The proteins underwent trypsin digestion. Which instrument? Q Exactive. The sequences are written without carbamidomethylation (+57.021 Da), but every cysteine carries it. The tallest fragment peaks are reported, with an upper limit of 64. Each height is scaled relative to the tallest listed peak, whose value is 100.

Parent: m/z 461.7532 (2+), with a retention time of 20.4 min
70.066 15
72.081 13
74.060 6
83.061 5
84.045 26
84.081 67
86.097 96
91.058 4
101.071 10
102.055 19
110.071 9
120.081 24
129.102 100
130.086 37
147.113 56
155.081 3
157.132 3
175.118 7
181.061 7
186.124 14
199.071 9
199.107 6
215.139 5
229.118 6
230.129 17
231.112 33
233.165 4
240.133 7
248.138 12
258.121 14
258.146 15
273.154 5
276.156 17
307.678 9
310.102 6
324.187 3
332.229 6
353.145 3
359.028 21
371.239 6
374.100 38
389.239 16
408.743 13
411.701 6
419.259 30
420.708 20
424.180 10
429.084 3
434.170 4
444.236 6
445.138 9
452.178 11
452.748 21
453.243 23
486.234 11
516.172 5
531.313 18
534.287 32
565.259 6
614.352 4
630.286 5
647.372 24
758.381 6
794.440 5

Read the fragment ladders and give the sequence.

Precursor: m/z 461.7532; charge: 2+; neutral mass: 921.492 Da.

y series, reading in from the C-terminus, initial value water plus a proton (19.018):
y1 147.113: +128.095 = K
y3 332.229: +185.116 = a gap, perhaps G + K
y4 419.259: +87.030 = S
y5 534.287: +115.028 = D
y6 647.372: +113.085 = L/I
y7 794.440: +147.068 = F
Last y ion to whole peptide (MH+): 128.06 = Q

Sequence with mass gaps: QFLDS[185.116]K. Each L may be isoleucine.

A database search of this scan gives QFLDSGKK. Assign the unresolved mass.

185.116 = GK (calculated 185.116)
Its calculated mass is 921.492 Da, and the precursor gives 921.492.

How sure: 0.99
Peak annotations:
immonium Q-NH3 84.05
immonium K-NH3 84.08
immonium L/I 86.10
a1 101.07
immonium F 120.08
y1-H2O 129.10
y1-NH3 130.09
y1 147.11
a2 248.14
b2-H2O 258.12
int. SGK 273.15
y6 2+ 324.19
y3 332.23
y4 419.26
precursor-H2O 2+ 452.75
precursor-NH3 2+ 453.24
b4-H2O 486.23
y5 534.29
b6-H2O 630.29
y6 647.37
b7-H2O 758.38
y7 794.44